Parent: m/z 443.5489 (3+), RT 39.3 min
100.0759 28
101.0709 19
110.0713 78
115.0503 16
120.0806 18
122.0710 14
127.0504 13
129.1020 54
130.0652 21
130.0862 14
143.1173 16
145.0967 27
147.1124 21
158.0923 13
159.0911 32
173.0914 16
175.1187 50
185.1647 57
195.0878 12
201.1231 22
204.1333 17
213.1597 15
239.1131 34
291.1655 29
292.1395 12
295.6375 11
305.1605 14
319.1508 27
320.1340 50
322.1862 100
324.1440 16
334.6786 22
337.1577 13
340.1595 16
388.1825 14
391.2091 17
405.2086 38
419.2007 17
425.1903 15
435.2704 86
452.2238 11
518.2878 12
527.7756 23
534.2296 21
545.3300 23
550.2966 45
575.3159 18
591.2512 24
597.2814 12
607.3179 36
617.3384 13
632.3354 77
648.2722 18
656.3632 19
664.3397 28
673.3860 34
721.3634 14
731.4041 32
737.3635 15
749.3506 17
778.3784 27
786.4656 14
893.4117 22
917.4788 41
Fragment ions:
y2 322.1862
y3 435.2704
imm(H) 110.0713
y1 175.1187
b3-NH3 320.1340
y4 550.2966
y5 607.3179
y6 664.3397
y8 778.3784
b3-H2O 319.1508
b6-NH3 591.2512
y9 893.4117
b5-NH3 534.2296
a1 101.0709
b7-NH3 648.2722
imm(F) 120.0806
b4-NH3 419.2007
b7-H2O++ 324.1440
int. GG 115.0503
y2-NH3 305.1605
y7 721.3634
y1-NH3 158.0923
b3 337.1577
b6-H2O++ 295.6375
Top hit: QAHVDGGGGDIFR (prob. 99%)
Formula: C56H85N19O19 | Intensity explained: 45% | Cleavages seen: 10 of 12 | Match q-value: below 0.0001 | Taxon: Amycolatopsis mediterranei | Measured neutral mass: 1327.625 Da

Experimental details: Sample organism: Amycolatopsis mediterranei S699. Sample conditions: material: cells. Enzyme: trypsin. Acquired on Q Exactive.